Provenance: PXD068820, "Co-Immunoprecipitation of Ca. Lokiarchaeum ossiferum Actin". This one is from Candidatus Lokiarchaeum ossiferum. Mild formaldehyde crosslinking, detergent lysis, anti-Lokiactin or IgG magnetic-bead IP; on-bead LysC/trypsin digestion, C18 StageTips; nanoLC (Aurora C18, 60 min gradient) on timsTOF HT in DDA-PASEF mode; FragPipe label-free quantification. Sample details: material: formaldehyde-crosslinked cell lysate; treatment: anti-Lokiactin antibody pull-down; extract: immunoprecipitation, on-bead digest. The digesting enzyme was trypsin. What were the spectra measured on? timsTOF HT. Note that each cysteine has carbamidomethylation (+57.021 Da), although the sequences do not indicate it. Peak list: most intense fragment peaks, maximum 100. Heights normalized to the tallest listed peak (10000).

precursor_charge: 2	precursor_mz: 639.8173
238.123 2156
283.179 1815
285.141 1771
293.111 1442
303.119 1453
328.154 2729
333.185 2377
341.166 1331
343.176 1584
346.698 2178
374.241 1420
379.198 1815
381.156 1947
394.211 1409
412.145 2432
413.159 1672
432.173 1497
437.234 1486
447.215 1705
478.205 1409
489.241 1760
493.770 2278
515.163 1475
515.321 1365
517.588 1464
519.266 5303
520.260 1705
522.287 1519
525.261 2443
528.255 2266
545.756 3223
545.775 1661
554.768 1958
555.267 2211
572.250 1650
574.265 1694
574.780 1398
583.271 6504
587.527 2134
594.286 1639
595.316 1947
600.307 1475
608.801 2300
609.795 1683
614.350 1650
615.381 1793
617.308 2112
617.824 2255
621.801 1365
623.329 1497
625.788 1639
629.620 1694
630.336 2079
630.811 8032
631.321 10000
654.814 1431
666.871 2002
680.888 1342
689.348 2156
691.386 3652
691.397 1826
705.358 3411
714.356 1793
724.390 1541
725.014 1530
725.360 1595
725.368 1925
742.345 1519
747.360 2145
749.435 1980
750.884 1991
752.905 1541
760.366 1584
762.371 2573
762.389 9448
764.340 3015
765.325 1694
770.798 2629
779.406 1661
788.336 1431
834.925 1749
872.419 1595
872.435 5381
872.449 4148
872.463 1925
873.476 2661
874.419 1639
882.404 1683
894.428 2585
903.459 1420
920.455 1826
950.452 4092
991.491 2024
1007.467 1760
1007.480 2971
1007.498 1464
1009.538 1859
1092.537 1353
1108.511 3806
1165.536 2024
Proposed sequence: LGTGGMGSVWSAR
Reliability: 0.99
Close rivals: -
Chemical formula: C54H87N17O17S | Calculated monoisotopic mass: 1277.6187 Da | Observed mass: 1277.620 Da | Stretches of unproven order: S8-V9, S11-R13
Peak labels: 333.185 [y3], 519.266 [y4], 705.358 [y6], 762.389 [y7], 447.215 [y8^2], 950.452 [y9], 1007.467 [y10], 1108.511 [y11], 554.768 [y11^2], 1165.536 [y12], 583.271 [y12^2], 574.265 [b7], 760.366 [b9], 545.756 [y11-18^2], 742.345 [b9-18], 630.811 [prec-18^2], 555.267 [y11^2 13C]